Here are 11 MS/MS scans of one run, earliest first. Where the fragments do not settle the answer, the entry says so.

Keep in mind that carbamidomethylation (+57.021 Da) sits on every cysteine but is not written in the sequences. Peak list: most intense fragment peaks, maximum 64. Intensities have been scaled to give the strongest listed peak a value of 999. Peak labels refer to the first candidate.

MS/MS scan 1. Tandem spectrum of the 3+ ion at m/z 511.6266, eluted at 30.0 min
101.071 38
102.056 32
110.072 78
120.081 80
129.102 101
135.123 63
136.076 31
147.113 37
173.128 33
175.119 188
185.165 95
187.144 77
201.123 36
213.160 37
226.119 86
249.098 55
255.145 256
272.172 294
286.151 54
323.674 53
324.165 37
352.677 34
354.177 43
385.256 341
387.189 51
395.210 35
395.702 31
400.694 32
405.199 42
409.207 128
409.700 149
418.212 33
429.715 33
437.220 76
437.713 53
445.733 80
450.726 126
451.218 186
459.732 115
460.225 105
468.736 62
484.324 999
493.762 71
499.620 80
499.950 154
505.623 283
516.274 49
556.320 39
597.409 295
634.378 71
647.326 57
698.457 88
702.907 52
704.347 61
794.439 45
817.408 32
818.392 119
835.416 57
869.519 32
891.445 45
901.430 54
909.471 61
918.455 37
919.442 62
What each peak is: 101.071 (a(1)); 102.056 (imm. E); 110.072 (imm. H); 175.119 (y(1)); 185.165 (internal-LV-CO); 213.160 (internal-LV); 249.098 (b(2)-NH3); 255.145 (y(2)-NH3); 272.172 (y(2)); 323.674 (b(5)-H2O++); 324.165 (b(5)-NH3++); 352.677 (b(6)-NH3++); 385.256 (y(3)); 405.199 (b(3)-NH3); 409.207 (b(7)-H2O++); 409.700 (b(7)-NH3++); 418.212 (b(7)++); 459.732 (b(8)-H2O++); 460.225 (b(8)-NH3++); 468.736 (b(8)++); 484.324 (y(4)); 505.623 (prec-H2O+++); 516.274 (b(9)-H2O++); 597.409 (y(5)); 634.378 (y(11)++); 647.326 (b(5)-NH3); 698.457 (y(6)); 702.907 (y(12)++); 704.347 (b(6)-NH3); 817.408 (b(7)-H2O); 818.392 (b(7)-NH3); 835.416 (b(7)); 869.519 (y(8)); 918.455 (b(8)-H2O); 919.442 (b(8)-NH3)
Proposed peptides:
1) QHRIEGNTLVIPR (confidence 99%)
Chemical formula: C66H113N23O19 | Share of listed intensity explained: 70% | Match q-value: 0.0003 | Source protein: Basement membrane-specific heparan sulfate proteoglycan core protein (Hspg2, Q05793) | Position in protein: 2576-2588 | Observed mass: 1531.858 Da | Residues the ladder does not order: R3-E5, G6-N7

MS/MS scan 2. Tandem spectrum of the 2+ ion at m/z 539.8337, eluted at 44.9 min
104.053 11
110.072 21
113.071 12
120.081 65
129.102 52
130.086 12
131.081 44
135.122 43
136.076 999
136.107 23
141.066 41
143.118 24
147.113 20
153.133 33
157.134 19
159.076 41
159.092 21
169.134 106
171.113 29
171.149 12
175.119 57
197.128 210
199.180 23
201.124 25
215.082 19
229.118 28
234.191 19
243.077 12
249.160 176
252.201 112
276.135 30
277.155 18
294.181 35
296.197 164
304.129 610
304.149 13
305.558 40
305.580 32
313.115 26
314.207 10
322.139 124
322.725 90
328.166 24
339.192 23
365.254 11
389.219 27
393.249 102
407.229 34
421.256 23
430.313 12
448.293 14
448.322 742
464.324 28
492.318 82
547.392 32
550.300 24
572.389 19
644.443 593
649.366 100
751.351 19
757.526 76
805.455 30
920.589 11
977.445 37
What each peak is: 131.081 (a(2)); 135.122 (y(1)-H2O); 136.076 (imm. Y); 136.107 (y(1)-NH3); 141.066 (b(2)-H2O); 153.133 (y(1)); 159.076 (b(2)); 169.134 (internal-PV-CO); 197.128 (internal-PV); 234.191 (y(2)-H2O); 249.160 (internal-YI-CO); 252.201 (y(2)); 277.155 (internal-YI); 294.181 (internal-PVP); 296.197 (internal-VPV); 304.129 (b(3)-H2O); 322.139 (b(3)); 322.725 (y(6)++); 393.249 (internal-PVPV); 430.313 (y(4)-H2O); 448.322 (y(4)); 492.318 (internal-PVPVV); 547.392 (y(5)); 644.443 (y(6)); 757.526 (y(7)); 920.589 (y(8))
Proposed peptides:
1) GTYIPVPVVK(+6.02) (confidence 99%)
Chemical formula: C46[13C]6H85N11O13 | Share of listed intensity explained: 82% | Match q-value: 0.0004 | Source protein: Coagulation factor XIII A chain (F13a1, Q8BH61) | Position in protein: 115-124 | Observed mass: 1077.653 Da | Residues the ladder does not order: G1-T2, P7-V8

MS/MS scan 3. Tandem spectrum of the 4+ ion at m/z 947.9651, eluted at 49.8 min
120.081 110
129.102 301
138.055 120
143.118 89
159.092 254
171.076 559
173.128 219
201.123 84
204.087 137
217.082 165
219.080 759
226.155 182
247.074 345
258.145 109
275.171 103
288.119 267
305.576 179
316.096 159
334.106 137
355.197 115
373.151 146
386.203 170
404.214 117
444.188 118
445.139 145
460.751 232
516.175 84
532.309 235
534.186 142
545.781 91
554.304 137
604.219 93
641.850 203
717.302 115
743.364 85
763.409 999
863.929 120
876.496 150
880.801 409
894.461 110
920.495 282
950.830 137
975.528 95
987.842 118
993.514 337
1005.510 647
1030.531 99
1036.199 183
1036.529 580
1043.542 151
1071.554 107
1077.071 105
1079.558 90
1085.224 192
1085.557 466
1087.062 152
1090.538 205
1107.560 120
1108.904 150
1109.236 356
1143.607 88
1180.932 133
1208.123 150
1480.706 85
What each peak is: 120.081 (imm. F); 129.102 (y(1)-H2O); 219.080 (a(2)); 247.074 (b(2)); 258.145 (y(2)-NH3); 275.171 (y(2)); 288.119 (internal-SEA); 316.096 (b(3)-H2O); 334.106 (b(3)); 386.203 (y(3)-H2O); 404.214 (y(3)); 445.139 (b(4)-H2O); 516.175 (b(5)-H2O); 532.309 (y(4)); 534.186 (b(5)); 641.850 (y(10)++); 863.929 (y(15)++); 950.830 (y(25)+++); 993.514 (y(27)+++); 1036.199 (y(28)+++); 1036.529 (y(28)+++ iso1); 1085.224 (y(29)+++); 1085.557 (y(29)+++ iso1); 1108.904 (y(30)+++); 1109.236 (y(30)+++ iso1); 1180.932 (y(32)+++)
Proposed peptides:
1) DMSEAFQGAGIRPSLLCVQGNSADHCVQLIKEQK at M+2 (confidence 85%)
2) another sequence or form (confidence 15%)
Chemical formula: C159H260N48O53S3 | Share of listed intensity explained: 45% | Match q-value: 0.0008 | Source protein: Melanotransferrin (Meltf, Q9R0R1) | Position in protein: 38-71 | Observed mass: 3787.831 Da (M+2 peak) | Residues the ladder does not order: D1-M2, G8-A9, G10-Q19, G20-D24, H25-I30, Q33-K34

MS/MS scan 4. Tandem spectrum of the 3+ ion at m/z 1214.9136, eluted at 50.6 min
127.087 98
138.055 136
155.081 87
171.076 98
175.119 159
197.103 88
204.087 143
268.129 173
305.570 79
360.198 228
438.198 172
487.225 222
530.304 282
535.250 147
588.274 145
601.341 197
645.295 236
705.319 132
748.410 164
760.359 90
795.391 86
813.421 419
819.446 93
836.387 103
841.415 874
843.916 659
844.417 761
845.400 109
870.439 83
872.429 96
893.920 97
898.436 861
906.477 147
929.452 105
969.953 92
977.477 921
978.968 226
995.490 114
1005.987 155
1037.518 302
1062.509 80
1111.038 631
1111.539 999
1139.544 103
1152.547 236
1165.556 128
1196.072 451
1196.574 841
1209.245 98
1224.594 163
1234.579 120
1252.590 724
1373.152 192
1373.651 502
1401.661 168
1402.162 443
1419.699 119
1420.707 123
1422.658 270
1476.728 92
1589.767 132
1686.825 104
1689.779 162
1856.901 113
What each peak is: 127.087 (internal-GP-CO); 155.081 (internal-GP); 171.076 (internal-P(+15.99)G); 175.119 (y(1)); 197.103 (b(2)-NH3); 268.129 (internal-GPP(+15.99)); 360.198 (y(3)); 438.198 (internal-P(+15.99)GPP(+15.99)G); 487.225 (b(5)); 530.304 (y(5)); 535.250 (internal-P(+15.99)GPP(+15.99)GP); 588.274 (b(6)); 601.341 (y(6)); 645.295 (b(7)); 748.410 (y(7)); 760.359 (b(17)++); 795.391 (y(16)++); 813.421 (a(9)); 819.446 (y(8)); 836.387 (b(19)-H2O++); 841.415 (b(9)); 843.916 (y(17)++); 844.417 (y(17)++ iso1); 845.400 (b(19)++); 870.439 (a(10)); 872.429 (y(18)++); 893.920 (b(20)++); 898.436 (b(10)); 906.477 (y(9)); 969.953 (b(22)-H2O++); 977.477 (y(20)++); 995.490 (b(11)); 1005.987 (y(21)++); 1037.518 (y(10)); 1062.509 (y(22)++); 1111.038 (y(23)++); 1111.539 (y(23)++ iso1); 1139.544 (y(24)++); 1152.547 (y(11)); 1165.556 (b(13)); 1196.072 (y(25)++); 1196.574 (y(25)++ iso1); 1209.245 (prec-NH3+++); 1224.594 (a(14)); 1234.579 (b(14)-H2O); 1252.590 (b(14)); 1373.152 (y(29)++); 1373.651 (y(29)++ iso1); 1401.661 (y(30)++); 1402.162 (y(30)++ iso1); 1419.699 (y(14)); 1420.707 (y(14) iso1); 1422.658 (b(16)); 1476.728 (y(15)); 1589.767 (y(16)); 1686.825 (y(17)); 1689.779 (b(19)); 1856.901 (y(19))
Proposed peptides:
1) GRSGETGPVGPP(+15.99)GSP(+15.99)GPP(+15.99)GPP(+15.99)GPP(+15.99)GPGIDMSAFAGLGQR (confidence 70%)
2) another sequence or form (confidence 30%)
Observed mass: 3641.719 Da

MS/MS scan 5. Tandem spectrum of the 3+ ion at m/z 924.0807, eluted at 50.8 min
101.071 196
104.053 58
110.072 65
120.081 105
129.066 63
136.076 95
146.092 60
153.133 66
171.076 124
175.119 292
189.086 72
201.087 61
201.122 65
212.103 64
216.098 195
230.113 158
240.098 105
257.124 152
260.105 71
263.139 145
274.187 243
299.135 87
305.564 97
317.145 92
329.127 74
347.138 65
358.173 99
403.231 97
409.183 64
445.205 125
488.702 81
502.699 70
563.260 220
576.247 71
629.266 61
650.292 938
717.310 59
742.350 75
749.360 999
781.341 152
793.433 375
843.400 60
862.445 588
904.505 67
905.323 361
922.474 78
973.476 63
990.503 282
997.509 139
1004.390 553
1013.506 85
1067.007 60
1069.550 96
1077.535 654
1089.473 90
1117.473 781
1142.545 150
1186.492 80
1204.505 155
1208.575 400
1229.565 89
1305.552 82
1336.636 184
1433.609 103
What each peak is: 101.071 (imm. Q); 104.053 (imm. M); 171.076 (internal-ST-H2O); 175.119 (y(1)); 189.086 (internal-ST); 201.122 (internal-IS); 212.103 (internal-TQ-H2O); 216.098 (internal-SQ); 230.113 (internal-TQ); 257.124 (internal-QQ); 260.105 (internal-QM); 274.187 (y(2)); 299.135 (internal-STQ-H2O); 317.145 (internal-STQ); 329.127 (internal-QMS-H2O); 347.138 (internal-QMS); 358.173 (internal-TQQ); 403.231 (y(3)); 445.205 (internal-STQQ); 502.699 (b(9)++); 563.260 (y(4)); 650.292 (y(5)); 717.310 (b(13)++); 749.360 (y(6)); 781.341 (b(14)++); 862.445 (y(7)); 905.323 (b(8)); 973.476 (y(8)-NH3); 990.503 (y(8)); 1004.390 (b(9)); 1077.535 (y(9)); 1089.473 (a(10)); 1117.473 (b(10)); 1186.492 (b(11)-H2O); 1204.505 (b(11)); 1208.575 (y(10)); 1305.552 (b(12)); 1336.636 (y(11)); 1433.609 (b(13))
Proposed peptides:
1) SDDSDRNDVISTQQMSQIVSCEVR at M+1 (confidence 90%)
Chemical formula: C108H181N35O46S2 | Share of listed intensity explained: 79% | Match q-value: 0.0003 | Source protein: Cysteine-rich secretory protein LCCL domain-containing 1 (Crispld1, Q8CGD2) | Position in protein: 275-298 | Observed mass: 2769.220 Da (M+1 peak) | Residues the ladder does not order: S1-D8

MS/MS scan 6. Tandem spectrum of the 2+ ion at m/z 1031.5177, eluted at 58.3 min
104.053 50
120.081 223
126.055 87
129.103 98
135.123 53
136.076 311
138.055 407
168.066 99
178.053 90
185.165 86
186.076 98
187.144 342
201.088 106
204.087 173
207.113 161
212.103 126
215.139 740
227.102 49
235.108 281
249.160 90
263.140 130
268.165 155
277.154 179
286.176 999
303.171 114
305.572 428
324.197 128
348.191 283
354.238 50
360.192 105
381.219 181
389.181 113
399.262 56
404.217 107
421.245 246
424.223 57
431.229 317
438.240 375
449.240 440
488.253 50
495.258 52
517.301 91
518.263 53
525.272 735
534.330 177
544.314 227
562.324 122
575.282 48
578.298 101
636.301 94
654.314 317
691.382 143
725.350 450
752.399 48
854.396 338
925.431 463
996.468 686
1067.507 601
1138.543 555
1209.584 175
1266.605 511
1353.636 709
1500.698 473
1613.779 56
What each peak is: 120.081 (imm. F); 135.123 (y(1)-H2O); 136.076 (imm. Y); 187.144 (a(2)); 201.088 (internal-AE); 207.113 (internal-AY-CO); 215.139 (b(2)); 235.108 (internal-AY); 249.160 (internal-YL-CO); 268.165 (b(3)-H2O); 277.154 (internal-YL); 286.176 (b(3)); 324.197 (y(4)); 348.191 (internal-LAY); 381.219 (y(5)); 421.245 (a(4)); 424.223 (internal-YLF); 431.229 (b(4)-H2O); 438.240 (y(6)); 449.240 (b(4)); 495.258 (internal-AYLF); 525.272 (y(7)); 534.330 (a(5)); 544.314 (b(5)-H2O); 562.324 (b(5)); 636.301 (y(8)-H2O); 654.314 (y(8)); 691.382 (b(6)-H2O); 725.350 (y(9)); 854.396 (y(10)); 925.431 (y(11)); 996.468 (y(12)); 1067.507 (y(13)); 1138.543 (y(14)); 1209.584 (y(15)); 1266.605 (y(16)); 1353.636 (y(17)); 1500.698 (y(18)); 1613.779 (y(19))
Proposed peptides:
1) TLAYLFSGAAAAAEAESGGGGGK(+6.02) (confidence 99%)
Chemical formula: C83[13C]6H138N24O32 | Share of listed intensity explained: 81% | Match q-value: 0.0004 | Source protein: Myosin-1 (Myh1, Q5SX40) | Position in protein: 619-641 | Observed mass: 2061.021 Da | Residues the ladder does not order: T1-L2, G20-K23

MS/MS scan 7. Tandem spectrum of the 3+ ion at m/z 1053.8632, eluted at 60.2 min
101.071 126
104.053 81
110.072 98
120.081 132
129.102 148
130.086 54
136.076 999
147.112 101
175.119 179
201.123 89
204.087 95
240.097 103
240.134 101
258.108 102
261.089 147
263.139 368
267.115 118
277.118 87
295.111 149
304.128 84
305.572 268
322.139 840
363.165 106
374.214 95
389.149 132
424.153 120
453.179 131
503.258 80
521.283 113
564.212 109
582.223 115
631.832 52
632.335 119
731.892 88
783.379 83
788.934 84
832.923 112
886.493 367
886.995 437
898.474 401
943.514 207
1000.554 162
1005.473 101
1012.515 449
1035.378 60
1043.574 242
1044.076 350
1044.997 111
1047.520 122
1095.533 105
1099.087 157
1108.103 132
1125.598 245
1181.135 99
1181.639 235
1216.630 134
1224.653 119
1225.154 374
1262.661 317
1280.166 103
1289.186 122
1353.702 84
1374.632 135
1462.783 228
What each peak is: 101.071 (imm. Q); 104.053 (imm. M); 110.072 (imm. H); 120.081 (imm. F); 136.076 (imm. Y); 175.119 (y(1)); 201.123 (internal-SL); 240.097 (internal-EQ-H2O); 258.108 (internal-EQ); 261.089 (internal-ME); 267.115 (internal-YM-CO); 277.118 (internal-FQ(+0.98)); 295.111 (internal-YM); 304.128 (b(3)-H2O); 322.139 (b(3)); 363.165 (internal-QSF); 374.214 (y(3)); 389.149 (internal-MEQ); 424.153 (internal-YME); 453.179 (b(4)); 503.258 (y(4)); 564.212 (b(5)-H2O); 582.223 (b(5)); 631.832 (y(11)++); 632.335 (y(11)++ iso1); 731.892 (y(13)++); 886.493 (y(16)++); 886.995 (y(16)++ iso1); 898.474 (y(8)); 943.514 (y(17)++); 1012.515 (y(9)); 1043.574 (y(19)++); 1044.076 (y(19)++ iso1); 1047.520 (prec-H2O+++); 1099.087 (y(20)-H2O++); 1108.103 (y(20)++); 1125.598 (y(10)); 1181.639 (y(21)++); 1216.630 (y(22)-NH3++); 1225.154 (y(22)++); 1262.661 (y(11)); 1280.166 (y(23)-H2O++); 1289.186 (y(23)++); 1353.702 (y(24)++); 1462.783 (y(13))
Proposed peptides:
1) SAYMEQSFQ(+0.98)SLNPVLSLHINPAQVEQAR at M+1 (confidence 45%)
2) SAYMEQSFQSLN(+0.98)PVLSLHINPAQVEQAR at M+1 (confidence 20%)
3) SAYMEQSFQSLNPVLSLHINPAQVEQAR at M+2 (confidence 15%)
4) SAYMEQ(+0.98)SFQSLNPVLSLHINPAQVEQAR at M+1 (confidence 5%)
A deamidated peptide is hard to tell from a heavier isotope of the unmodified one.
Source protein: Xylosyltransferase 1 (Xylt1, Q811B1) | Position in protein: 859-886 | Observed mass: 3158.568 Da (M+1 peak)

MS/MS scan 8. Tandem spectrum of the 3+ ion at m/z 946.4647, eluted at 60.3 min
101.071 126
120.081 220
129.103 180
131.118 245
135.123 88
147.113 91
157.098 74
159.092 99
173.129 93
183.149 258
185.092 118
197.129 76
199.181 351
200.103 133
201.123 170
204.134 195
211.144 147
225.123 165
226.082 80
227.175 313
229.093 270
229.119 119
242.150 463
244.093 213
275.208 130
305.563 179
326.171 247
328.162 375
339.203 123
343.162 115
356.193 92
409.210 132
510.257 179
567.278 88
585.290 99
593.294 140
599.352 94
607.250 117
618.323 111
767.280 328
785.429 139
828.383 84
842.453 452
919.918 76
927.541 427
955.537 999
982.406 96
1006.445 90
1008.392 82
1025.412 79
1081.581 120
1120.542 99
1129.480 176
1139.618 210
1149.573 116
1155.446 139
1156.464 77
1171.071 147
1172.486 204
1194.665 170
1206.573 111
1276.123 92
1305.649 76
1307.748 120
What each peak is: 120.081 (imm. F); 129.103 (y(1)-H2O); 147.113 (y(1)); 159.092 (imm. W); 204.134 (y(2)); 326.171 (internal-PID); 510.257 (internal-PSPID); 599.352 (b(5)); 785.429 (b(6)); 842.453 (b(7)); 927.541 (a(8)); 955.537 (b(8)); 1008.392 (y(8)-NH3); 1025.412 (y(8)); 1139.618 (b(10)); 1155.446 (y(9)-NH3); 1172.486 (y(9))
Proposed peptides:
1) RITEVWGIPSPIDTVFTRCN(+0.98)CEGK at M+1 (confidence 90%)
Chemical formula: C123H194N34O39S2 | Share of listed intensity explained: 36% | Source protein: Proteoglycan 4 (Prg4, Q9JM99) | Position in protein: 833-856 | Observed mass: 2836.372 Da (M+1 peak) | Residues the ladder does not order: R1-V5, P9-S10, P11-V15, T17-E22

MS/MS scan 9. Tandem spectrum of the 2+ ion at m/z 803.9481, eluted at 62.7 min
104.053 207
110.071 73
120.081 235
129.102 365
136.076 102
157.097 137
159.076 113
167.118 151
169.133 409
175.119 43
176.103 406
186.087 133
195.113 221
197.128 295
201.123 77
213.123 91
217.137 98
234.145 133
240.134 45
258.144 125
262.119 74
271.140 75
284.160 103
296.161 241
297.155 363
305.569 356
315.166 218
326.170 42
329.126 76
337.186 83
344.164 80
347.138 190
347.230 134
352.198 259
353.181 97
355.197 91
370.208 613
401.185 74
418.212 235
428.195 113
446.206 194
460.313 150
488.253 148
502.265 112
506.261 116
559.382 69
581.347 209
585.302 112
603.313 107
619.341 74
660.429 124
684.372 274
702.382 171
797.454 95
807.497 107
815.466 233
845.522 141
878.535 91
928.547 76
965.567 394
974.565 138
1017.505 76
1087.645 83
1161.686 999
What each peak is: 104.053 (imm. M); 120.081 (imm. F); 129.102 (a(2)); 157.097 (b(2)); 234.145 (y(2)); 240.134 (b(3)-H2O); 258.144 (b(3)); 284.160 (internal-PVS); 297.155 (b(4)-H2O); 315.166 (b(4)); 347.230 (y(3)); 355.197 (internal-PVSA); 418.212 (a(5)); 428.195 (b(5)-H2O); 446.206 (b(5)); 460.313 (y(4)); 502.265 (internal-PVSAF); 559.382 (y(5)); 581.347 (y(11)++); 603.313 (internal-PVSAFT); 660.429 (y(6)); 807.497 (y(7)); 878.535 (y(8)); 965.567 (y(9)); 1161.686 (y(11))
Proposed peptides:
1) GVTGMPVSAFTVILSK (confidence 99%)
Chemical formula: C73H123N17O21S | Share of listed intensity explained: 45% | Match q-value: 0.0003 | Source protein: Collagen alpha-1(X) chain (Col10a1, Q05306) | Position in protein: 545-560 | Observed mass: 1605.882 Da | Residues the ladder does not order: G1-V2, P6-V7, S15-K16

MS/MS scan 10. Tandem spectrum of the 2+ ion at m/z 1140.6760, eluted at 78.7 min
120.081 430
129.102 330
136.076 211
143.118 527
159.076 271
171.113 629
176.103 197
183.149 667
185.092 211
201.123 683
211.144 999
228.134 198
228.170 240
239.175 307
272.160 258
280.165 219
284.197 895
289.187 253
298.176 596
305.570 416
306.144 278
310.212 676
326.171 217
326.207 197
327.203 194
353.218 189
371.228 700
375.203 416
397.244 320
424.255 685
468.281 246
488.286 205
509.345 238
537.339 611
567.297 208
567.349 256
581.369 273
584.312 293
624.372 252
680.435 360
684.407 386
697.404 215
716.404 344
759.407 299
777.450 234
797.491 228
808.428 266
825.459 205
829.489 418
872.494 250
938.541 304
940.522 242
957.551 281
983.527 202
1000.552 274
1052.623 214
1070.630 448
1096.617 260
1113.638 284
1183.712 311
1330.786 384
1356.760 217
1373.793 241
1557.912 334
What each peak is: 120.081 (imm. F); 143.118 (a(2)); 159.076 (y(1)-NH3); 171.113 (b(2)); 176.103 (y(1)); 272.160 (y(2)-NH3); 280.165 (internal-LSP-H2O); 284.197 (b(3)); 289.187 (y(2)); 298.176 (internal-LSP); 310.212 (internal-PLV); 327.203 (internal-LVN); 353.218 (b(4)-H2O); 371.228 (b(4)); 375.203 (internal-NLF); 397.244 (internal-SPLV); 424.255 (internal-PLVN); 468.281 (b(5)); 488.286 (internal-NLFI); 537.339 (internal-PLVNL); 581.369 (b(6)); 680.435 (b(7)); 684.407 (internal-PLVNLF); 759.407 (y(6)); 777.450 (b(8)-NH3); 872.494 (y(7)); 983.527 (y(8)-NH3); 1000.552 (y(8)); 1096.617 (y(9)-NH3); 1113.638 (y(9)); 1356.760 (y(11)-NH3); 1373.793 (y(11))
Proposed peptides:
1) GLLSPLVNLFILQLNNNKIR(+0.98) (confidence 90%)
Chemical formula: C105H178N28O28 | Share of listed intensity explained: 53% | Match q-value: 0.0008 | Source protein: Chondroadherin (Chad, O55226) | Position in protein: 140-159 | Observed mass: 2279.337 Da | Residues the ladder does not order: G1-L2, N8-L9, F10-I11, N15-K18

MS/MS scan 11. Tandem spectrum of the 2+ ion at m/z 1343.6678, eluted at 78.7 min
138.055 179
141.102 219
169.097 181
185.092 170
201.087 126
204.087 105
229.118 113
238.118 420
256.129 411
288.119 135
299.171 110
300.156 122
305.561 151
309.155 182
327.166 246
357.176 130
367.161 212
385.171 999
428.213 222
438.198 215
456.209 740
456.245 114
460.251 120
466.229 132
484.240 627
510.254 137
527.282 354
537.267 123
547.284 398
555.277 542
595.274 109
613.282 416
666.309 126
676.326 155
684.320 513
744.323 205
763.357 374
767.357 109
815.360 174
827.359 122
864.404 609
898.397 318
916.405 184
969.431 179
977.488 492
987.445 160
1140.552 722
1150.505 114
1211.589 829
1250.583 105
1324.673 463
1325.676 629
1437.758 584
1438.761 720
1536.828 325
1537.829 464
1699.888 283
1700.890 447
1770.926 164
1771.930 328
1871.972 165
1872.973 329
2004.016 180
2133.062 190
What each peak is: 141.102 (a(2)); 169.097 (b(2)); 185.092 (internal-PS); 201.087 (internal-AE); 229.118 (internal-EV); 238.118 (b(3)-H2O); 256.129 (b(3)); 288.119 (internal-SAE); 299.171 (a(4)); 300.156 (internal-AEV); 309.155 (b(4)-H2O); 327.166 (b(4)); 385.171 (internal-PSAE); 428.213 (a(5)); 438.198 (b(5)-H2O); 456.209 (b(5)); 460.251 (y(4)); 484.240 (internal-PSAEV); 527.282 (a(6)); 537.267 (b(6)-H2O); 547.284 (y(5)); 555.277 (b(6)); 613.282 (internal-PSAEVE); 666.309 (b(7)-H2O); 676.326 (y(6)); 684.320 (b(7)); 763.357 (y(7)); 815.360 (b(8)); 864.404 (y(8)); 898.397 (b(9)-H2O); 916.405 (b(9)); 969.431 (b(10)-H2O); 977.488 (y(9)); 987.445 (b(10)); 1140.552 (y(10)); 1150.505 (b(11)); 1211.589 (y(11)); 1324.673 (y(12)); 1325.676 (y(12) iso1); 1437.758 (y(13)); 1438.761 (y(13) iso1); 1536.828 (y(14)); 1537.829 (y(14) iso1); 1699.888 (y(15)); 1700.890 (y(15) iso1); 1770.926 (y(16)); 1771.930 (y(16) iso1); 1871.972 (y(17)); 1872.973 (y(17) iso1)
Proposed peptides:
1) APSAEVEMTAYVLLAYLTSESSRPT (confidence 99%)
Chemical formula: C118H188N28O41S | Share of listed intensity explained: 89% | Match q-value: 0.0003 | Source protein: Pregnancy zone protein (Pzp, Q61838) | Position in protein: 1214-1238 | Observed mass: 2685.321 Da | Residues the ladder does not order: A1-P2, S22-T25

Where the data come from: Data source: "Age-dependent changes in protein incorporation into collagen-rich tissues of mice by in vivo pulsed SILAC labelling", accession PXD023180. The sample was taken from Mus musculus. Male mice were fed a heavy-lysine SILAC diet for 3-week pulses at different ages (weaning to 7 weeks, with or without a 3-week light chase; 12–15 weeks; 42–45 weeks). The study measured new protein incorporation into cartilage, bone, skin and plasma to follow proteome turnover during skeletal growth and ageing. Bone/cartilage: DTT/IAA, 4 M GuHCl, trypsin; plasma and cryomilled skin: urea/SDS extraction, methanol/chloroform precipitation, trypsin; C18 SPE. Nano-LC (50 cm EASY-Spray, 60 min gradient) on Orbitrap Fusion Lumos or Q Exactive HF. Experimental condition: treatment: pulsed SILAC heavy lysine diet. Proteins were digested with trypsin. Frag. method: HCD.